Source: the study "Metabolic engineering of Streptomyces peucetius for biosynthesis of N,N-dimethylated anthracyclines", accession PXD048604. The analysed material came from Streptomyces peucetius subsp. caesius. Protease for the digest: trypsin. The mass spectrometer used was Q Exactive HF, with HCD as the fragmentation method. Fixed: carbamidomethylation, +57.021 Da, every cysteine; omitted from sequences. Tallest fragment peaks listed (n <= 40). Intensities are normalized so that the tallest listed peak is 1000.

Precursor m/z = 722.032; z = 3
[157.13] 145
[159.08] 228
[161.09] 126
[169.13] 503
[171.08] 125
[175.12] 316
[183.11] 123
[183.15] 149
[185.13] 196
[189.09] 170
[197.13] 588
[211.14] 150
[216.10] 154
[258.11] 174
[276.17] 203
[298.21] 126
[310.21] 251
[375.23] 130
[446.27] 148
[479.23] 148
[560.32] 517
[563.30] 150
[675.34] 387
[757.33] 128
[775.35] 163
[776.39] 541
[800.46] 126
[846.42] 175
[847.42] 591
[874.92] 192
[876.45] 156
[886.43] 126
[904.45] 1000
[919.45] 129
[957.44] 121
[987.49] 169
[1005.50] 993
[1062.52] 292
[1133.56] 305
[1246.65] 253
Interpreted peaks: internal AI-CO (157.13) | internal SA (159.08) | a2 (161.09) | b2-H2O (171.08) | y1 (175.12) | internal AI (185.13) | b2 (189.09) | internal SQ (216.10) | b3-H2O (258.11) | y2 (276.17) | y3 (375.23) | y4 (446.27) | y5 (560.32) | y6 (675.34) | b7-H2O (757.33) | b7 (775.35) | y7 (776.39) | y8 (847.42) | y9-H2O (886.43) | y9 (904.45) | b9-H2O (957.44) | y10-H2O (987.49) | y10 (1005.50)
Assignment: STSQEEIISAITGATDNAVTR
Est. probability: 99%
PTMs: none
Formula: C88H150N26O37
Calculated mass: 2163.0655 Da
Share of listed intensity explained: 64%
Backbone bonds with an ion: 12 of 20
From protein: ATP-binding cassette domain-containing protein (OGH68_29065, A0ABY6IG06)
Residues: 232-252
Precursor neutral mass: 2163.074 Da